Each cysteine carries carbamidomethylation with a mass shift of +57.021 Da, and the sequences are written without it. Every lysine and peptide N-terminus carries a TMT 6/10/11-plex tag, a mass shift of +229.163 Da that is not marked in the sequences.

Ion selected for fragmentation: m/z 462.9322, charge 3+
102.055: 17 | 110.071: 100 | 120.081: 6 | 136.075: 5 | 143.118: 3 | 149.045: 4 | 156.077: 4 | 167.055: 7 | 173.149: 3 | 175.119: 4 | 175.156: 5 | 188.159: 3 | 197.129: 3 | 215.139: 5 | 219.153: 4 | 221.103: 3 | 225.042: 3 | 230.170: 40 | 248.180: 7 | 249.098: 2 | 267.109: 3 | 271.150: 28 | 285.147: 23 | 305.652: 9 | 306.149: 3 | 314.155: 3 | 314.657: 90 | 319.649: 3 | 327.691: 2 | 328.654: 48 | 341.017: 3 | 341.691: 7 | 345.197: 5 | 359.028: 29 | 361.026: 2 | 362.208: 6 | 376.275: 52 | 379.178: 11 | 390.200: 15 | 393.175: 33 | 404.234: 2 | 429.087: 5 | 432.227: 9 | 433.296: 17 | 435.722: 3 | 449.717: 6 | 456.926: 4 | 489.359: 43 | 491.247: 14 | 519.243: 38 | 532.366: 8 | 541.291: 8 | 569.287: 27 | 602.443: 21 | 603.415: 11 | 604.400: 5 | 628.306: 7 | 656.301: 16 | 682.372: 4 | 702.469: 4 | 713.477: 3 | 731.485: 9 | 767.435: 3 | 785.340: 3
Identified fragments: 376.275 = y1, 489.359 = y2, 602.443 = y3, 731.485 = y4, 390.200 = b1, 519.243 = b2, 656.301 = b3, 328.654 = b3²⁺, 785.340 = b4, 393.175 = b4²⁺, 449.717 = b5²⁺, 713.477 = y4-H2O, 319.649 = b3-H2O²⁺, 362.208 = a1, 491.247 = a2, 628.306 = a3, 456.926 = precursor-H2O³⁺, 249.098 = internal EH-H2O, 267.109 = internal EH, 102.055 = imm(E), 110.071 = imm(H), 230.170 = intact tag
Plausible peptides:
1. CEHELLK 99%
Elemental formula: C55[13C]8H105N13[15N]2O17S; Monoisotopic mass: 1385.7743 Da; Mass error: +0.4 ppm; Matched intensity: 55%; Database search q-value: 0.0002; Measured neutral mass: 1385.775 Da; Specificity: one end was not made by the enzyme; Residues the ladder does not order: none

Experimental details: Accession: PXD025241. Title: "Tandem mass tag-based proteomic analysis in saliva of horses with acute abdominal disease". Sample species: Equus caballus. The sample: material: saliva; mixed conditions: acute abdominal disease and healthy horses with pooled internal standard. Digested with trypsin. The peptides were measured on Q Exactive Plus.